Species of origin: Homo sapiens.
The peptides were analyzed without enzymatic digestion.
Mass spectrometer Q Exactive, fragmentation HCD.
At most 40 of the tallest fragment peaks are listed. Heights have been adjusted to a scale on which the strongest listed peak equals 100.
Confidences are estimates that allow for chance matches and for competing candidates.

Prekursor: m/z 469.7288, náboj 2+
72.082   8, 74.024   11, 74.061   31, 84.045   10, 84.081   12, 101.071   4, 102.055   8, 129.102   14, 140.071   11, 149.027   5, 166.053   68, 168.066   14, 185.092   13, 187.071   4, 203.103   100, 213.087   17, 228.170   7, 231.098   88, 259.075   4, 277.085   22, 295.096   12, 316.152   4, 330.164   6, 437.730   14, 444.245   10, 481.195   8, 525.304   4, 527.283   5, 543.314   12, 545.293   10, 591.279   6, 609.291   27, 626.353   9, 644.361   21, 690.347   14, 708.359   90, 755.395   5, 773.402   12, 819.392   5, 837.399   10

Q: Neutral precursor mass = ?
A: The m/z less the proton mass (1.00728), all multiplied by 2, is 937.443 Da.

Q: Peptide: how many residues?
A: 8 residues.

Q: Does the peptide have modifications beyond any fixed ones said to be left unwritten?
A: Yes, it carries oxidation on M8.

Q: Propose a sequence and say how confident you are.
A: TEVKSVEM[+15.9949], secure, 99%

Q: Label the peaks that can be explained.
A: 166.053 is y1 | 295.096 is y2 | 481.195 is y4 | 609.291 is y5 | 708.359 is y6 | 837.399 is y7 | 231.098 is b2 | 330.164 is b3 | 545.293 is b5 | 644.361 is b6 | 773.402 is b7 | 277.085 is y2-H2O | 591.279 is y5-H2O | 690.347 is y6-H2O | 819.392 is y7-H2O | 213.087 is b2-H2O | 527.283 is b5-H2O | 626.353 is b6-H2O | 755.395 is b7-H2O | 74.061 is a1 | 203.103 is a2 | 437.730 is p-CH4SO++ | 228.170 is int(VK) | 316.152 is int(SVE) | 444.245 is int(EVKS) | 72.082 is immonium V | 84.045 is immonium E-H2O | 84.081 is immonium K-NH3 | 102.055 is immonium E

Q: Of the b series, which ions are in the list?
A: b2, b3, b5, b6 and b7.

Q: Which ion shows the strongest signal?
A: That's a2 at m/z 203.103, in other words the first 2 residues (TE), charge 1+, minus CO.

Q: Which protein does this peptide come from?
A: Elongation factor 1-alpha 1 (EEF1A1, P68104), residues 287 to 294; the same sequence is also encoded elsewhere (other genes: 2).

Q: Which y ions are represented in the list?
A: y1, y2, y4, y5, y6 and y7.